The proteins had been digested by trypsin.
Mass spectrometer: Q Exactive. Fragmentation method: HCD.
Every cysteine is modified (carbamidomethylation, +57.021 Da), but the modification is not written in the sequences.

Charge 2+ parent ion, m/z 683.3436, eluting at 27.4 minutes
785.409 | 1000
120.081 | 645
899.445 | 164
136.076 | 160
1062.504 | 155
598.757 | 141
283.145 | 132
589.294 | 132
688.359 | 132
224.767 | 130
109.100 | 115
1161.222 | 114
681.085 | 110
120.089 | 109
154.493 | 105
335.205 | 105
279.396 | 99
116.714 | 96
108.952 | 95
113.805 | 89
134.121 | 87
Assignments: {"y6": 589.294, "y7 +V": 688.359, "y8 +P": 785.409, "y9 +N": 899.445, "y10 +Y": 1062.504, "immonium F": 120.081, "immonium Y": 136.076}
Sequence: VGFYNPVAQGGEK
Match probability: 90%
Modified residues: none
Formula: C62H92N16O19
Calculated monoisotopic mass: 1364.6725 Da
Share of listed intensity explained: 61%
Bonds covered: 5 of 12
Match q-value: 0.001
Observed mass: 1364.673 Da
Order not shown by the fragments: V1-F3, A8-K13